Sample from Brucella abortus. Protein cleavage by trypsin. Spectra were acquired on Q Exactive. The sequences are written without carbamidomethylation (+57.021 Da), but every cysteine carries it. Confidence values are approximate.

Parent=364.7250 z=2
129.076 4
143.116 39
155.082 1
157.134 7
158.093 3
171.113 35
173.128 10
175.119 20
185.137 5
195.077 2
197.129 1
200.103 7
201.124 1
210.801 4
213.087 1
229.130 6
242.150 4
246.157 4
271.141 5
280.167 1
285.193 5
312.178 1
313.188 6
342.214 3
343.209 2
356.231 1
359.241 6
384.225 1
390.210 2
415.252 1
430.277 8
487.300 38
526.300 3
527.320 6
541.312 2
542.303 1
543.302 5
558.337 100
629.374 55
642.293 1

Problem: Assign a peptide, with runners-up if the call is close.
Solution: VAAGAIAR (confidence 0.99)

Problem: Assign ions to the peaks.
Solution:
143.116: a2
158.093: y1-NH3
171.113: b2
175.119: y1
200.103: AAG internal
229.130: y2-NH3
242.150: b3
246.157: y2
271.141: AAGA internal
313.188: AGAI internal
342.214: y3-NH3
359.241: y3
430.277: y4
487.300: y5
541.312: y6-NH3
558.337: y6
629.374: y7